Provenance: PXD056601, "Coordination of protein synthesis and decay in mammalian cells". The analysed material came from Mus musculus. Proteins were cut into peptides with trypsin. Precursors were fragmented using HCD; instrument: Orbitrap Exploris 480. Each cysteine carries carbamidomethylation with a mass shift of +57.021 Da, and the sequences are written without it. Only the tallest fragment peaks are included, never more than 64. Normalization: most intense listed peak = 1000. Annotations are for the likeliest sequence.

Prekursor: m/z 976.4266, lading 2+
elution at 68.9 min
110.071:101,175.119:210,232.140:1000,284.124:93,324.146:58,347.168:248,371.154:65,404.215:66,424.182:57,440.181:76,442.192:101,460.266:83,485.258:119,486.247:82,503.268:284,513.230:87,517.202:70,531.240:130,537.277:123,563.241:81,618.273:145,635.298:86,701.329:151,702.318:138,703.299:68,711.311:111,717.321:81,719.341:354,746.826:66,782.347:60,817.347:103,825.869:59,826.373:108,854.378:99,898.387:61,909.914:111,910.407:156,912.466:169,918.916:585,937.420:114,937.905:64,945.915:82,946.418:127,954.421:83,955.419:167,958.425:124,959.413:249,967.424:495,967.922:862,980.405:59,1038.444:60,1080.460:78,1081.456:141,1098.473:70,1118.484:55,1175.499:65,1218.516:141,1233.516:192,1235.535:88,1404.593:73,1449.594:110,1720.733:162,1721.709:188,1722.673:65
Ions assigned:
y1	175.119
y2	232.140
y3	347.168
y4	503.268
y6	719.341
y9	1098.473
y10	1235.535
y10²⁺	618.273
y11²⁺	711.311
y12²⁺	746.826
y13²⁺	782.347
y14²⁺	825.869
y16²⁺	918.916
b6	531.240
b7	717.321
b8	854.378
b9	955.419
b10	1118.484
b11	1233.516
b13	1449.594
b15	1720.733
y4-H2O	485.258
y4-NH3	486.247
y6-H2O	701.329
y6-NH3	702.318
y7-NH3	817.347
y8-NH3	980.405
y9-H2O	1080.460
y9-NH3	1081.456
y10-NH3	1218.516
y11-NH3	1404.593
y16-H2O²⁺	909.914
y16-NH3²⁺	910.407
b3-H2O	284.124
b4-H2O	371.154
b5-H2O	442.192
b6-H2O	513.230
b9-H2O	937.420
p-H2O²⁺	967.424
p-NH3²⁺	967.922
internal WH	324.146
internal HTYD	517.202
imm H	110.071
y14²⁺ iso1	826.373
Match: DSVSAAWHTYDTDRDGR
Est. probability: 99%
Mods: none | Chemical formula: C81H118N26O31 | Monoisotopic mass: 1950.8456 Da | Precursor mass error: -3.6 ppm | Explained intensity: 80% | Protein match: Reticulocalbin-3 (Rcn3, Q8BH97) | Residues: 116-132 | Measured neutral mass: 1950.839 Da